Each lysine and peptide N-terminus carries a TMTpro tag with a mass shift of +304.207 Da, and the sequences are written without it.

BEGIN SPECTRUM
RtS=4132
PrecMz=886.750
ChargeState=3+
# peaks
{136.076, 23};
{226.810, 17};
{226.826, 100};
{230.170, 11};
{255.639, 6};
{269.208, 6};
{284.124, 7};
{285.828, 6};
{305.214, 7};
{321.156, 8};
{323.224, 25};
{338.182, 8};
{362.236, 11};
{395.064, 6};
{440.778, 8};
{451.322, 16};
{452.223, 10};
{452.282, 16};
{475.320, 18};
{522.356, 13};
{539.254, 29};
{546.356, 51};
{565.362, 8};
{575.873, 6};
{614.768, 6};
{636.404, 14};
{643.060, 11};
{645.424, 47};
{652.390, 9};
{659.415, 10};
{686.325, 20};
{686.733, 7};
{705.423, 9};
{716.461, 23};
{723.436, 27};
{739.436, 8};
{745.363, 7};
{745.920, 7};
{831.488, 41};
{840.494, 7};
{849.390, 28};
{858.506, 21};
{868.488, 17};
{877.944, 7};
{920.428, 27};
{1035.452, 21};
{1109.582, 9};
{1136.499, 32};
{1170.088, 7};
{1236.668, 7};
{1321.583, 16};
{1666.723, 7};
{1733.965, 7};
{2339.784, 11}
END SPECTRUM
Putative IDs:
* GIAVADYDNNGQTDAYFSNYR	0.99
Chemical formula: C110[13C]7H169N29[15N]2O40
Explained intensity: 48%
Bond coverage: 16 of 20
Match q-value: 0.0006
Protein's organism: Bdellovibrio bacteriovorus
Precursor neutral mass: 2657.228 Da
Residues whose order the peaks leave open: Y7-D8, G11-Q12, Y20-R21
Fragment matches: 546.36 is b3; 645.42 is b4; 831.49 is b6; 1136.50 is y9; 539.25 is y4; 849.39 is y6; 920.43 is y7; 716.46 is b5; 136.08 is immonium Y; 1035.45 is y8; 686.33 is y5; 475.32 is b2; 1321.58 is y11; 362.24 is b1; 452.22 is y3; 1109.58 is b8; 338.18 is y2; 321.16 is y2-NH3; 305.21 is cleaved tag

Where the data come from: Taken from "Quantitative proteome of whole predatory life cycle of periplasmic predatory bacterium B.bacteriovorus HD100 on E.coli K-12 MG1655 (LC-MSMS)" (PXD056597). The sample was taken from Bdellovibrio bacteriovorus HD100. Recorded for this sample: strain: HD100 and K-12 MG1655; material: cell pellet; genotype: wild type; medium: Ca/HEPES buffer. Protein digestion was performed with trypsin. Which instrument? Orbitrap Fusion Lumos.